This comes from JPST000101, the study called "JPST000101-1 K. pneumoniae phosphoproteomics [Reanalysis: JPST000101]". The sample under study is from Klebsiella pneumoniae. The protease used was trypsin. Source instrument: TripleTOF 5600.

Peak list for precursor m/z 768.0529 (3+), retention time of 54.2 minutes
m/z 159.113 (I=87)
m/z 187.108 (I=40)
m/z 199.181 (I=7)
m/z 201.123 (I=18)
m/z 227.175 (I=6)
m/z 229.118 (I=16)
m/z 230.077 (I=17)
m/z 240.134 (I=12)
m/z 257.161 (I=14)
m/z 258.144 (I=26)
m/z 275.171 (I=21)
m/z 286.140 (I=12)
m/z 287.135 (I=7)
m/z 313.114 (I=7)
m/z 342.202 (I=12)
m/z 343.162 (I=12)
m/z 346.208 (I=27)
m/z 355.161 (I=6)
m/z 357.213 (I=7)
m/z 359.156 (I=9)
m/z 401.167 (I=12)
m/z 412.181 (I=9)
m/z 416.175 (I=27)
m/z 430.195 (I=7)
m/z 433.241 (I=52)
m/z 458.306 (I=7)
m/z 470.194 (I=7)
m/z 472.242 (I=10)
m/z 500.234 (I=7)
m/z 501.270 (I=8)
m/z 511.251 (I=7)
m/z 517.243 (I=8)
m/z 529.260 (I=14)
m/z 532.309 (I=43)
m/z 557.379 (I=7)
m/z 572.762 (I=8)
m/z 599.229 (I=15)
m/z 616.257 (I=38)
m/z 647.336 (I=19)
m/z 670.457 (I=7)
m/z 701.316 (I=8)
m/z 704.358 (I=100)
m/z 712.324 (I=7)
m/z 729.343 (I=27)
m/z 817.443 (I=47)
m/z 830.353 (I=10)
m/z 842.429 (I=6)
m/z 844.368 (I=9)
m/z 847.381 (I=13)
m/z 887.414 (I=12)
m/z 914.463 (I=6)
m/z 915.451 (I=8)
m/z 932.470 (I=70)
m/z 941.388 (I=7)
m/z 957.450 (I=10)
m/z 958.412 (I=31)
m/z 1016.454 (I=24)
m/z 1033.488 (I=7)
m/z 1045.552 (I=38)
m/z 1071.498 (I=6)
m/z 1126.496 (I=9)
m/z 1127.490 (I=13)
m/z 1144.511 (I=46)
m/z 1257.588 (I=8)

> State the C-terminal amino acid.
K, lysine.

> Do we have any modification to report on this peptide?
No modifications to list.

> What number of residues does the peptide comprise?
21 residues.

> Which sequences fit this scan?
1) SVNDIKDDEQILDLGDVSAQK (confidence 99%)

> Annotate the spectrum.
275.171 (y2) | 346.208 (y3) | 433.241 (y4) | 532.309 (y5) | 647.336 (y6) | 704.358 (y7) | 817.443 (y8) | 932.470 (y9) | 1045.552 (y10) | 187.108 (b2) | 416.175 (b4) | 529.260 (b5) | 887.414 (b8) | 1016.454 (b9) | 1144.511 (b10) | 572.762 (b10^2) | 1257.588 (b11) | 257.161 (y2-18) | 258.144 (y2-17) | 914.463 (y9-18) | 915.451 (y9-17) | 511.251 (b5-18) | 1126.496 (b10-18) | 1127.490 (b10-17) | 159.113 (a2) | 501.270 (a5) | 199.181 (internal-IL-28) | 201.123 (internal-DI-28) | 227.175 (internal-IL) | 229.118 (internal-DI) | 230.077 (internal-ND) | 286.140 (internal-DLG) | 287.135 (internal-SAQ) | 342.202 (internal-ILD) | 343.162 (internal-NDI) | 357.213 (internal-DIK) | 359.156 (internal-KDD) | 401.167 (internal-DLGD) | 472.242 (internal-DIKD)

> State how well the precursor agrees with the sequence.
The mass error is +1.4 ppm, as the calculated m/z is 768.0518.

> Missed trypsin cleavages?
Yes: after K6 (1 in all).